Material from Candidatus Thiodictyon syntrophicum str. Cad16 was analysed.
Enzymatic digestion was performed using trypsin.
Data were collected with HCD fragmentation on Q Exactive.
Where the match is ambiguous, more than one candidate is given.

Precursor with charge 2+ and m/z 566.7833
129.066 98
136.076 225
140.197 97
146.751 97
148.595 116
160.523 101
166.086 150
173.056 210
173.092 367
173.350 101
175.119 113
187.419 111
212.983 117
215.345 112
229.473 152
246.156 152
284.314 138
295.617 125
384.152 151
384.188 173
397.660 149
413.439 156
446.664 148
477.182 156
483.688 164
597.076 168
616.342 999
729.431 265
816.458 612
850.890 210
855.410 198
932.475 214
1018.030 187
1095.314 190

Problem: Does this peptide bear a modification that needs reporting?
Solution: None to report.

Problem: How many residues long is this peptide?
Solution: 11 amino acid residues.

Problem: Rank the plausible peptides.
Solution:
* DGGSSIEQIAR | 0.99

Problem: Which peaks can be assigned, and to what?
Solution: 173.06 b2 | 175.12 y1 | 246.16 y2 | 616.34 y5 | 729.43 y6 | 816.46 y7